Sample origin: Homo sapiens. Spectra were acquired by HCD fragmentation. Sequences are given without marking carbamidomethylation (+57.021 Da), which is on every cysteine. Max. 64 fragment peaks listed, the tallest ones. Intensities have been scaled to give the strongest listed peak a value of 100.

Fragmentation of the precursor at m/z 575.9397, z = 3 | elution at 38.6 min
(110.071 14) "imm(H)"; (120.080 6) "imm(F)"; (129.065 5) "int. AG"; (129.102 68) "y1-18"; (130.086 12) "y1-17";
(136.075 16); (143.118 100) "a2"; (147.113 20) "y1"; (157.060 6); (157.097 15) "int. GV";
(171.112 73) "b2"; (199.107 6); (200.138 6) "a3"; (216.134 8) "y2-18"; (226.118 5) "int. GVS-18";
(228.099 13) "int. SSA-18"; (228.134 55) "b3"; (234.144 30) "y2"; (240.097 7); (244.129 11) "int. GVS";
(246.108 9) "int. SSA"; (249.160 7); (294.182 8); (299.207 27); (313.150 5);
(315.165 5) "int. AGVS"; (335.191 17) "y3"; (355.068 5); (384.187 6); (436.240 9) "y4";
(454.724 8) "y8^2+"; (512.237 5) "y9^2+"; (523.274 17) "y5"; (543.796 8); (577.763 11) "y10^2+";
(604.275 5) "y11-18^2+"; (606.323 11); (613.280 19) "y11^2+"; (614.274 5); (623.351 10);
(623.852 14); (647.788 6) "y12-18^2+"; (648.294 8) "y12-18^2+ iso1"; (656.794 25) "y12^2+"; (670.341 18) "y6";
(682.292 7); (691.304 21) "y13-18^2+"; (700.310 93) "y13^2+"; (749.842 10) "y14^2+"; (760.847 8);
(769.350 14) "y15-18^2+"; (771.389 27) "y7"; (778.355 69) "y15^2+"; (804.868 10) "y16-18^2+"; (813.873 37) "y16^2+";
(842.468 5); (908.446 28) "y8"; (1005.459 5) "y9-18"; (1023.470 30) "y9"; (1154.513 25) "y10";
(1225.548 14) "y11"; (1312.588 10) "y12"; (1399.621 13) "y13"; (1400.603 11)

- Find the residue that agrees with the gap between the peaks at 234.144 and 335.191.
  The gap is 101.047, which matches threonine (T), residue mass 101.048.

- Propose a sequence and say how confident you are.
  #1 VAGVSSAMDHTFSTTSK, 99%

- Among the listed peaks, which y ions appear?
  y1, y2, y3, y4, y5, y6, y7, y8, y9, y10, y11, y12, y13, y14, y15 and y16.

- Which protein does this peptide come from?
  Reticulon-1 (RTN1, Q16799), residues 82 to 98.

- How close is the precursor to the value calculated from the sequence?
  Referenced to the computed m/z of 575.9419, the error is -3.9 ppm.